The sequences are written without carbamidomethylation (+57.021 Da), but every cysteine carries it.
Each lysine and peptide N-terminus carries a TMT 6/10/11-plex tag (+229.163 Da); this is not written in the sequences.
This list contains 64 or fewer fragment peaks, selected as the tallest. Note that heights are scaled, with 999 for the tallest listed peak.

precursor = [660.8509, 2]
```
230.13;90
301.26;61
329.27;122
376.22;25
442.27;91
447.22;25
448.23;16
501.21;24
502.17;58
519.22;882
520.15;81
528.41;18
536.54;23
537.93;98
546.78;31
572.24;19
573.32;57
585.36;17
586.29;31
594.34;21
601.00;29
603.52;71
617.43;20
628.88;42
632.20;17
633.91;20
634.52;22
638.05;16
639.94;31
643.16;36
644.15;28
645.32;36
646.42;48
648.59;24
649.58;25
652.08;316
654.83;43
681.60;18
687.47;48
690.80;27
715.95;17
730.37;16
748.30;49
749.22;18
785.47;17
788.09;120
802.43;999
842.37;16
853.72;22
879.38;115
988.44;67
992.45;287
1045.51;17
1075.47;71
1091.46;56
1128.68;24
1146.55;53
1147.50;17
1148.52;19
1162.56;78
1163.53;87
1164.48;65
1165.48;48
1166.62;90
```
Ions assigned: 519.22 is y_4, 748.30 is y_6 +ND, 879.38 is y_7 +M, 992.45 is y_8 +L, 329.27 is b_1 +V, 442.27 is b_2 +L, 573.32 is b_3 +M, 687.47 is b_4 +N, 802.43 is b_5 +D, 988.44 is b_6 +W, 1075.47 is b_7 +S, 1146.55 is b_8 +A, 501.21 is y_4-H2O, 502.17 is y_4-NH3, 1128.68 is b_8-H2O, 301.26 is a_1, 652.08 is precursor-H2O(2+), 520.15 is y_4 13C, 749.22 is y_6 13C, 1147.50 is b_8 13C
Potential peptides:
- VLMNDWSAR (prob. 0.99)
Elemental formula: C55[13C]4H94N15[15N]O16S
Share of listed intensity explained: 68%
Bonds covered: 8 of 8
Protein: Fumarylacetoacetase (Fah, P35505)
Residues: 229-237
Order taken from the database: none

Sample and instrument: Taxonomy: Mus musculus. Liver proteomes from male and female mice of 58 Collaborative Cross inbred strains were profiled to study genetic and sex regulation of protein abundance and map protein QTLs. Samples were multiplexed in twelve TMT11plex sets with a pooled reference channel, each fractionated before LC-MS/MS. Experimental condition: material: liver; strain: Collaborative Cross inbred strains (mixed); mixed: 10 Collaborative Cross mice of both sexes plus pooled reference channel. Peptides were generated by digestion with trypsin. MS/MS on Orbitrap Fusion Lumos, fragmentation by CID. Fragment tolerance: 0.5 m/z.